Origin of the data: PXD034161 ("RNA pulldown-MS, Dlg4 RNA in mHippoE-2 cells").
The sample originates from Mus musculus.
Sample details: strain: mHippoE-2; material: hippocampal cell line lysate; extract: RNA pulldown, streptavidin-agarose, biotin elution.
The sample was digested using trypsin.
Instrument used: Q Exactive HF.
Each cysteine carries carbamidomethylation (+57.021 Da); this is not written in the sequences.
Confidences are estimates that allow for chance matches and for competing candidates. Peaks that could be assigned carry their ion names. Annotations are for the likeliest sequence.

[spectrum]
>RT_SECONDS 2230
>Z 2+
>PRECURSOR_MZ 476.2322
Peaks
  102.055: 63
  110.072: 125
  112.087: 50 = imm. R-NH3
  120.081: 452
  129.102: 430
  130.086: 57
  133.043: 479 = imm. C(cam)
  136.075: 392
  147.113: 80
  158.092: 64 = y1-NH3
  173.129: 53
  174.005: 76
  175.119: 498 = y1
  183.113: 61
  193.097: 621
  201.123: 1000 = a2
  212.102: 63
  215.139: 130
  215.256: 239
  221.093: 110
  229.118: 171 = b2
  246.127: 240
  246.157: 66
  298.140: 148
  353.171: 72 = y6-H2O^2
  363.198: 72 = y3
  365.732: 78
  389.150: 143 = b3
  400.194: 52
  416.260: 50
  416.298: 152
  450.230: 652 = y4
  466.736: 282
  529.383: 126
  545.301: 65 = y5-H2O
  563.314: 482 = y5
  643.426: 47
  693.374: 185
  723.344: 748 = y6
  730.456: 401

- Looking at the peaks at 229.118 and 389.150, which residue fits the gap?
  Observed difference: 160.032. Matching residue: cysteine (C) with carbamidomethylation. Residue mass: 160.031.

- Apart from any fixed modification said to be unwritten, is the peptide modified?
  No reportable modification.

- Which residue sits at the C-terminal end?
  Arginine, written R.

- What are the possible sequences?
  DLCLSSTR
How sure: firm
Probably mixed in: GYSNLLKR (2+), giving b2 221.093, y3 416.298, y4 529.383, y5 643.426, y6 730.456